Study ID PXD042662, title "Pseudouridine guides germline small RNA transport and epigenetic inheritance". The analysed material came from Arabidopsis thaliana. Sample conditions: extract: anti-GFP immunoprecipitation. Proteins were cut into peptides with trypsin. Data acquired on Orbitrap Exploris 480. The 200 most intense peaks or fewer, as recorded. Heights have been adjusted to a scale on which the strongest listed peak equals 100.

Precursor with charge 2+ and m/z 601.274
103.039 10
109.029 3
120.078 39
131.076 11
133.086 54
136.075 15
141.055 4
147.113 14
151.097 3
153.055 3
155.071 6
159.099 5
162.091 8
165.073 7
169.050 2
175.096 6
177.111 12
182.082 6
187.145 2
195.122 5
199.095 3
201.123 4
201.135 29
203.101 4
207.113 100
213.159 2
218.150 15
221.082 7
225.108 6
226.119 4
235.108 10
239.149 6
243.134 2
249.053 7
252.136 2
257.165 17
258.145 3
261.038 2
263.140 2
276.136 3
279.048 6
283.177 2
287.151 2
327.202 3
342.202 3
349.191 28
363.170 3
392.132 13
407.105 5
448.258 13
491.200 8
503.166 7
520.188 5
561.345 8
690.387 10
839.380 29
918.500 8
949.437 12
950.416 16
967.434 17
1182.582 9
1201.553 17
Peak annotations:
mz,ion
120.078,F immonium
147.113,y1
201.123,y2-NH3
207.113,a2
213.159,int LV
218.150,y2
235.108,b2
243.134,int EL
261.038,int C[+45.9877]E-H2O
276.136,int FQ
279.048,int C[+45.9877]E
342.202,int ELV
349.191,y3
363.170,b3
392.132,int C[+45.9877]EL
407.105,int QC[+45.9877]E
448.258,y4
491.200,int C[+45.9877]ELV
520.188,int QC[+45.9877]EL
561.345,y5
690.387,y6
839.380,y7
949.437,y8-H2O
950.416,y8-NH3
967.434,y8
Proposed sequence: SFQC[+45.9877]ELVMAK
How sure: 0.99
Molecular formula: C51H84N12O15S3; Monoisotopic mass: 1200.5341 Da; Bond coverage: 8 of 9; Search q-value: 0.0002; Measured neutral mass: 1200.533 Da